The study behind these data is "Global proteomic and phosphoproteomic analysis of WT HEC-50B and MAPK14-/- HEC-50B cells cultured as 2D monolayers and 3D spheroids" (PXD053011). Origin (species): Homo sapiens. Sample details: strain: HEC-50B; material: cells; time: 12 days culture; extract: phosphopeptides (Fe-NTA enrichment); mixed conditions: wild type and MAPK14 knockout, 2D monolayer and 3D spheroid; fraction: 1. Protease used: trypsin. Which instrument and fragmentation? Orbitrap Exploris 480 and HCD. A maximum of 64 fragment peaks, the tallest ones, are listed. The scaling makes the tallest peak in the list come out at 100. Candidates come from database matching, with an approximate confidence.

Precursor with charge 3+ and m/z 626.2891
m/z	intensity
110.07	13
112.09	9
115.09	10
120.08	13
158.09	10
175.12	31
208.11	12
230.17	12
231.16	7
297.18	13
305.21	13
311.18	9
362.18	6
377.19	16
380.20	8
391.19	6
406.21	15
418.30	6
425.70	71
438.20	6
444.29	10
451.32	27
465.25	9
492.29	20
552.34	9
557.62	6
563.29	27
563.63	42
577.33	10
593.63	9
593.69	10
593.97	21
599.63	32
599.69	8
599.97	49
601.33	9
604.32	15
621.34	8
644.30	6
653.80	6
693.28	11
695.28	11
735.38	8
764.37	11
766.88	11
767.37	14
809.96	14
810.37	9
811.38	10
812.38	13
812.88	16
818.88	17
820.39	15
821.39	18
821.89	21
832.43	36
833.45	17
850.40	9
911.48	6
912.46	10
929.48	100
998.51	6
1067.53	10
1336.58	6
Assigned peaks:
- 175.12: y1 +R
- 492.29: y4 +LGF
- 735.38: y6 +NE
- 832.43: y7 +P
- 929.48: y8 +P
- 465.25: y8++
- 231.16: b1++ +(+304.21)-R
- 311.18: b2++ +C(+57.02)
- 391.19: b3++ +C(+57.02)
- 158.09: y1-NH3
- 362.18: y3-NH3
- 911.48: y8-H2O
- 912.46: y8-NH3
- 998.51: y9-H3PO4
- 604.32: b2-NH3
- 850.40: b4-H3PO4
- 425.70: b4-H3PO4++
- 644.30: b8-H3PO4++
- 593.63: precursor-H3PO4+++
- 438.20: internal-PPNE
- 112.09: imm R-NH3
- 120.08: imm F
- 305.21: whole tag
Best match: (+304.21)-RC(+57.02)C(+57.02)S(+79.97)PPNELGFR - 99%
Molecular formula: C69[13C]7H123N22[15N]2O25PS2
Monoisotopic mass: 1875.8446 Da
Cleavages seen: 8 of 11
Measured neutral mass: 1875.845 Da
Stretches of unproven order: N7-E8, L9-F11